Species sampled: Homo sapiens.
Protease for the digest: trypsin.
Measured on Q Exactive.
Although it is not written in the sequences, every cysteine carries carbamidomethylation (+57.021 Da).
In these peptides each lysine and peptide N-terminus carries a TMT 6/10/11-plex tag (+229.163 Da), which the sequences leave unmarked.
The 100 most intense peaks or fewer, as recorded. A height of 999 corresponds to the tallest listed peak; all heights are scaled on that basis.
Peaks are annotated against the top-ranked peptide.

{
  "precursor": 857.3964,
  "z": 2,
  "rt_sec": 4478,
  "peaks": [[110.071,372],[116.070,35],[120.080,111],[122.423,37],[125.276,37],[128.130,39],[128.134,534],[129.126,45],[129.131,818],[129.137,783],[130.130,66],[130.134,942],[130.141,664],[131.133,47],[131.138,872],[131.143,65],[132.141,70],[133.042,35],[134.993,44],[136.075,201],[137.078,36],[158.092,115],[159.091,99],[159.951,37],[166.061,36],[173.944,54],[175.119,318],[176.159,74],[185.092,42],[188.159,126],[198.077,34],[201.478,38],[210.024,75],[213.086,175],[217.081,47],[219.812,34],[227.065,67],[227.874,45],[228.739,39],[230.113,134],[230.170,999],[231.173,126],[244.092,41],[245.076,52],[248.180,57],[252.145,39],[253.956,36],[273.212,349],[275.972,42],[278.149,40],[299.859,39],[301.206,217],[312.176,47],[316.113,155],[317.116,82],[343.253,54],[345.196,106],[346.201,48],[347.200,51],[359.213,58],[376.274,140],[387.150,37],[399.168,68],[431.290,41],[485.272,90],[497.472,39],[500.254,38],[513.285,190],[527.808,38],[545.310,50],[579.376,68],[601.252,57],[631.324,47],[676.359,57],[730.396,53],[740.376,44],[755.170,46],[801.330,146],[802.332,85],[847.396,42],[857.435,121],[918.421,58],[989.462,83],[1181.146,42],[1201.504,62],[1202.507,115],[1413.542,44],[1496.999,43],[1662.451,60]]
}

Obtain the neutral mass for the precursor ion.
The expression (m/z − 1.00728) × 2 evaluates to 1712.778 Da.

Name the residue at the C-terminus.
R (arginine).

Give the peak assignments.
175.12 → y_1
312.18 → y_2
601.25 → y_4
801.33 → y_6
1201.50 → y_9
301.21 → b_1
513.29 → b_3
158.09 → y_1-NH3
273.21 → a_1
316.11 → int. DAE
399.17 → int. PDW
110.07 → H immonium
133.04 → C(cam) immonium
159.09 → W immonium
230.17 → tag ion
128.13 → reporter
128.13 → reporter
129.13 → reporter
129.13 → reporter
129.14 → reporter
130.13 → reporter
130.13 → reporter
130.14 → reporter
131.13 → reporter
131.14 → reporter
131.14 → reporter
132.14 → reporter iso1
231.17 → tag ion iso1
802.33 → y_6 iso1

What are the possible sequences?
1. APDWVDAEECHR (99%)

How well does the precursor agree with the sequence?
theoretical_mz=857.3963; error=+0.2 ppm.

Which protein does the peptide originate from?
Hepatocyte growth factor-regulated tyrosine kinase substrate (HGS, O14964), residues 157 to 168.

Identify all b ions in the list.
b1 and b3.

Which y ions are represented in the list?
y1, y2, y4, y6 and y9.